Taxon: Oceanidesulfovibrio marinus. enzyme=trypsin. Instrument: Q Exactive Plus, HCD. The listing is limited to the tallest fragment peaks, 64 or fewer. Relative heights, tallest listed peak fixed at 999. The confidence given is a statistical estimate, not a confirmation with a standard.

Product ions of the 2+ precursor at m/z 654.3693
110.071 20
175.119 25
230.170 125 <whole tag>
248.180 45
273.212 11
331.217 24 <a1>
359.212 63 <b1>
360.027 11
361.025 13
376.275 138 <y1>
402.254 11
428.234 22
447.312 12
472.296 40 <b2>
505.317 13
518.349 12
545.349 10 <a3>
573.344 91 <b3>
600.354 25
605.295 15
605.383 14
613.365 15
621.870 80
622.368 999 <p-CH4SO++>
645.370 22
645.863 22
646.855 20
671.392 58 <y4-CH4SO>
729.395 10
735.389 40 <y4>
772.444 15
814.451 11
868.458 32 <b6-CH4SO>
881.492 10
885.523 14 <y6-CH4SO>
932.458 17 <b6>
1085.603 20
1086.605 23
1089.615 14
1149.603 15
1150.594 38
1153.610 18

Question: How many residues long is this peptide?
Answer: The peptide has 7 residues.

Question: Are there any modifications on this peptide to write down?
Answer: Yes, it carries a TMT 6/10/11-plex tag on the N-terminus, oxidation on M5 and a TMT 6/10/11-plex tag on K7.

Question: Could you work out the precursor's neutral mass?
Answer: Multiplying (m/z − 1.00728) by 2 gives a neutral mass of 1306.724 Da.

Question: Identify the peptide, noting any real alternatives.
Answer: [+229.1629]-ELTPM[+15.9949]DK[+229.1629] - near certain, 98%

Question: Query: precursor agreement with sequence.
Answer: The computed m/z is 654.3677; the error is therefore +2.5 ppm.

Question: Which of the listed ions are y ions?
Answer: y1 and y4.

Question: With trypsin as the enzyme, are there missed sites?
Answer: It has none.